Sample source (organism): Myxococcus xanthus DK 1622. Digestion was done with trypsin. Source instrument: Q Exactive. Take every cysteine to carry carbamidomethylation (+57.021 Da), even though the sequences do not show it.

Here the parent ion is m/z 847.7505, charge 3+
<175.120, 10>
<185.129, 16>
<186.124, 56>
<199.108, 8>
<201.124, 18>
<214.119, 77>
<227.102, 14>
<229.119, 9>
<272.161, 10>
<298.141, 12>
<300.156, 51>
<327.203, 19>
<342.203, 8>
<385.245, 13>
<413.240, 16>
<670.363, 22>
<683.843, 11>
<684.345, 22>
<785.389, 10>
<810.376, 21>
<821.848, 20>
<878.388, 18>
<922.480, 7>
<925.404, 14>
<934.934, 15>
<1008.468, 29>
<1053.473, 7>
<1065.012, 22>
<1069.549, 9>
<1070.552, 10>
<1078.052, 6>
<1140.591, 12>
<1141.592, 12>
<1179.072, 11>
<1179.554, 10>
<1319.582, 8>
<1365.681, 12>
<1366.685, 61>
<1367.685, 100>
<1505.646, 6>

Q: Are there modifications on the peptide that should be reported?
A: Yes, deamidation on N15.

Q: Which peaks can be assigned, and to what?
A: y1 = 175.120 | y7 = 810.376 | y8 = 925.404 | y9 = 1053.473 | y11 = 1319.582 | y13 = 1505.646 | y14^2+ = 821.848 | y15^2+ = 878.388 | y16^2+ = 934.934 | y17^2+ = 1008.468 | y18^2+ = 1065.012 | y20^2+ = 1179.072 | b2 = 185.129 | b3 = 300.156 | b4 = 413.240 | a3 = 272.161 | a4 = 385.245 | internal LDI = 342.203

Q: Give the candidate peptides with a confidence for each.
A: ALDILFILHADHEQN[Deamidated]CSTTSVR
Probability: 98%

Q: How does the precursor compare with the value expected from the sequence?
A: Error -1.3 ppm vs. calculated m/z 847.7516.

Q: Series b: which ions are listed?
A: b2, b3 and b4.

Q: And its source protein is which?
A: Citrate synthase (gltA, Q1D6L0), residues 222 to 243.

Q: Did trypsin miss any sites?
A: No.